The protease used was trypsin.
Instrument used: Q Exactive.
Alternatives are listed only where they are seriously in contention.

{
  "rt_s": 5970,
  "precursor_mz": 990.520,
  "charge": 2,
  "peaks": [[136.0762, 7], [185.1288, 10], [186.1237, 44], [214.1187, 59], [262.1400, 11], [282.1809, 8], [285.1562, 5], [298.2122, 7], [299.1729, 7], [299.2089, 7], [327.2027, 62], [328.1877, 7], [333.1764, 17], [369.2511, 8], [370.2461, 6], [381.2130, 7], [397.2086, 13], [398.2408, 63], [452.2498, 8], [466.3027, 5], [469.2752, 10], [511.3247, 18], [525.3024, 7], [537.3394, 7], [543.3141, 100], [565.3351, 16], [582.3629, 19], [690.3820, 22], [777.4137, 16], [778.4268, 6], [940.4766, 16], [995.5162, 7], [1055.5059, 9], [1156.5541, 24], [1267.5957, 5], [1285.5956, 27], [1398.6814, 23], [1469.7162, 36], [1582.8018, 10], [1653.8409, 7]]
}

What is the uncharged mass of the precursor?
1979.025 Da [(m/z − 1.00728) × 2].

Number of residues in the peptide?
It contains 18 residues.

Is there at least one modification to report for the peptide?
No reportable modification.

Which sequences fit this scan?
- NVLAIAIETDYSFPLADK: 0.99

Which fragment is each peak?
262.14 = y(2) | 333.18 = y(3) | 543.31 = y(5) | 690.38 = y(6) | 777.41 = y(7) | 940.48 = y(8) | 1055.51 = y(9) | 1156.55 = y(10) | 1285.60 = y(11) | 1398.68 = y(12) | 1469.72 = y(13) | 1582.80 = y(14) | 1653.84 = y(15) | 214.12 = b(2) | 327.20 = b(3) | 398.24 = b(4) | 511.32 = b(5) | 582.36 = b(6) | 525.30 = y(5)-H2O | 1267.60 = y(11)-H2O | 381.21 = b(4)-NH3 | 565.34 = b(6)-NH3 | 186.12 = a(2) | 299.21 = a(3) | 370.25 = a(4) | 185.13 = LA internal | 282.18 = PLA internal | 298.21 = LAI internal | 369.25 = LAIA internal | 397.21 = PLAD internal | 136.08 = imm Y

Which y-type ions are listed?
y2, y3, y5, y6, y7, y8, y9, y10, y11, y12, y13, y14 and y15.

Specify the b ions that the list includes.
b2, b3, b4, b5 and b6.

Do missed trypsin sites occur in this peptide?
There are none.

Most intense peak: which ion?
The ion observed at m/z 543.3141 is y(5). It represents the last 5 residues (PLADK), charge 1+.